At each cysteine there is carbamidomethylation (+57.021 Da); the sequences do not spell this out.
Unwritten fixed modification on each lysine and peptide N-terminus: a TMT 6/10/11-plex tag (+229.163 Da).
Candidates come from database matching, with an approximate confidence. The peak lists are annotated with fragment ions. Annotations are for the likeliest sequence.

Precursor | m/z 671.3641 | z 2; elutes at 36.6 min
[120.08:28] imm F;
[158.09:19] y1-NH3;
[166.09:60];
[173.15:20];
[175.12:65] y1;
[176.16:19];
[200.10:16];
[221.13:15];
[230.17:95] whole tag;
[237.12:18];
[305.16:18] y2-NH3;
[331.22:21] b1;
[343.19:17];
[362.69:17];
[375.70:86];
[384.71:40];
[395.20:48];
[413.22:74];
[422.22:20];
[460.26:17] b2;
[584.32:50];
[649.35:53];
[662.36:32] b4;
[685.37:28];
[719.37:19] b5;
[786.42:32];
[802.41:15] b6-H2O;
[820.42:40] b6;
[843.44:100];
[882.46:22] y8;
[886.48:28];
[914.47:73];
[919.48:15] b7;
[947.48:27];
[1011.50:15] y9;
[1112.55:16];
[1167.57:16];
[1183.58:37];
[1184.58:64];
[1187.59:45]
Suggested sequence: TETTGTVTFR
Confidence in the match: confident
Other possibilities: none found
Modified residues: only the fixed ones
Explained intensity: 29%
Backbone bonds with an ion: 7 of 9
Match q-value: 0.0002

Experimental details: Species in the dataset: Homo sapiens and Mus musculus. Recorded for this sample: method: TMT isobaric labelling, high pH reversed-phase fractionation, nanoLC-MS/MS DDA; fraction: fraction 7. Digestion of the proteins employed trypsin. Note that fragmentation was by HCD.